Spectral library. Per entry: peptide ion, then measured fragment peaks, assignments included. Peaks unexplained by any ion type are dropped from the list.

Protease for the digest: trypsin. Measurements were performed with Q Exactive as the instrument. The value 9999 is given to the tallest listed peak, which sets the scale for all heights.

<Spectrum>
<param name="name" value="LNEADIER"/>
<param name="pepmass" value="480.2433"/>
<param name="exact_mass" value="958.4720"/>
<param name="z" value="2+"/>
<peak_mz>84.045 86.097 87.056 102.056 159.077 175.119 187.072 200.139 211.108 228.134 304.161 340.152 357.175 417.248 532.274 603.308 732.354 846.394</peak_mz>
<ab>432 9999 266 1944 563 1349 508 944 1116 1604 341 357 317 881 1910 1135 3271 953</ab>
<ion>"immonium E-H2O" "immonium L/I" "immonium N" "immonium E" "internal AD-CO" "y1" "internal AD" "a2" "b2-NH3" "b2" "y2" "b3-NH3" "b3" "y3" "y4" "y5" "y6" "y7"</ion>
</Spectrum>
Estimated confidence: 99%

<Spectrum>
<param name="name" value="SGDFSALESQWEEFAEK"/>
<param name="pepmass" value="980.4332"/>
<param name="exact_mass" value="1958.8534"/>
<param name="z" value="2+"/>
<peak_mz>258.145 260.088 347.191 494.259 547.216 565.227 623.305 752.350 938.425 1153.512 1282.569 1395.656 1396.657 1466.685 1553.716 1554.722</peak_mz>
<ab>1961 9999 1781 4599 2448 2018 1955 2617 2600 6362 2335 5400 6537 2435 1942 2505</ab>
<ion>"y2-H2O" "b3" "y3" "y4" "b6-H2O" "b6" "y5" "y6" "y7" "y9" "y10" "y11" "y11 iso1" "y12" "y13" "y13 iso1"</ion>
</Spectrum>
Estimated confidence: 99%

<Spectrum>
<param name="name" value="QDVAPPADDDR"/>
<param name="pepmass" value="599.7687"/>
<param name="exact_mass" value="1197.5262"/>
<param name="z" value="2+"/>
<peak_mz>101.071 175.119 244.093 290.147 326.134 343.161 344.646 393.173 591.258 688.285 785.337 856.374</peak_mz>
<ab>1727 8412 6757 1900 3320 3711 1830 3549 1988 2004 9999 3047</ab>
<ion>"a1" "y1" "b2" "y2" "b3-NH3" "b3" "y6²⁺" "y7²⁺" "p-NH3²⁺" "y6" "y7" "y8"</ion>
</Spectrum>
Estimated confidence: 99%

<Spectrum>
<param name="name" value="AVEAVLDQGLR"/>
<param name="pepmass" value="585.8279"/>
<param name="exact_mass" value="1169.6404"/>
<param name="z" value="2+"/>
<peak_mz>84.045 86.097 102.055 143.118 171.113 175.119 185.165 201.086 201.123 213.159 229.119 288.203 300.155 371.192 473.286 588.310 701.395 800.463 871.501 1000.536</peak_mz>
<ab>277 9999 537 5419 5009 1745 5488 978 481 1672 364 372 2385 1490 1805 2263 3281 1780 1711 2032</ab>
<ion>"immonium E-H2O" "immonium L/I" "immonium E" "a2" "b2" "y1" "internal VL-CO" "internal EA" "internal VE-CO" "internal VL" "internal VE" "y2" "b3" "b4" "y4" "y5" "y6" "y7" "y8" "y9"</ion>
</Spectrum>
Estimated confidence: 99%